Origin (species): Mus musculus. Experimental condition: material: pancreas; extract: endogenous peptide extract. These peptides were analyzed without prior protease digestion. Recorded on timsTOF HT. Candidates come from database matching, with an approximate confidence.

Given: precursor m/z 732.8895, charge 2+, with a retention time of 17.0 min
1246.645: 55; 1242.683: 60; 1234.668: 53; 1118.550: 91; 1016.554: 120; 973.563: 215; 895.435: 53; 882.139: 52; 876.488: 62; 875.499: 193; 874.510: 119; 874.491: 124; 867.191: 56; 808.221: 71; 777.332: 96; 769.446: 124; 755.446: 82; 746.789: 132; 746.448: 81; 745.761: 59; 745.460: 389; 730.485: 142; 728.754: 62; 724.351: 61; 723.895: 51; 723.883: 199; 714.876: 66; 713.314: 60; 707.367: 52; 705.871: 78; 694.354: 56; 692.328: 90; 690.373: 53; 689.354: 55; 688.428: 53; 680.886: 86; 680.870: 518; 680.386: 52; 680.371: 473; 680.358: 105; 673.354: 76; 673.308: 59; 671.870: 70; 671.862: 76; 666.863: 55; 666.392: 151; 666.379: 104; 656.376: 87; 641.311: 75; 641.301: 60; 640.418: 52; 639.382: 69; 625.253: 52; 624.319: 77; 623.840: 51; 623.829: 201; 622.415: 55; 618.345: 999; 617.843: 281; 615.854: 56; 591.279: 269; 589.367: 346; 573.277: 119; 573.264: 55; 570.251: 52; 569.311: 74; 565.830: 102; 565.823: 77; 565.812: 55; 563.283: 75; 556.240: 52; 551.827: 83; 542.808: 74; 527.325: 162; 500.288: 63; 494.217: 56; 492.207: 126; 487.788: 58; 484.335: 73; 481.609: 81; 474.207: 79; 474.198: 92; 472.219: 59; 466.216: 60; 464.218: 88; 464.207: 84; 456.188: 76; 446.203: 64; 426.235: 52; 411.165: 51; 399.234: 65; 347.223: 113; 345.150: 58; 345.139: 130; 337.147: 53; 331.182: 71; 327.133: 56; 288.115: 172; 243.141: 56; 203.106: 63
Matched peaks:
347.22	y3
589.37	y5
688.43	y6
745.46	y7
874.49	y8
973.56	y9
1234.67	y12
617.84	y12++
288.12	b3
345.14	b4
492.21	b5
591.28	b6
777.33	b8
1118.55	b11
1246.65	b12
623.83	b12++
680.37	b13++
551.83	y10-H2O++
673.35	y13-H2O++
327.13	b4-H2O
474.20	b5-H2O
573.26	b6-H2O
671.86	b13-NH3++
203.11	a2
563.28	a6
723.88	p-H2O++
399.23	int GVNK
680.87	b13++ 13C
Possible peptides:
1. TEGGFVEGVNKKLS 0.99
Chemical formula: C64H105N17O22 | Calculated monoisotopic mass: 1463.7620 Da | Precursor error: +1.7 ppm | Bond coverage: 11 of 13 | From protein: Bile salt-activated lipase (Cel, Q64285) | Residues whose order the peaks leave open: T1-E2, N10-K11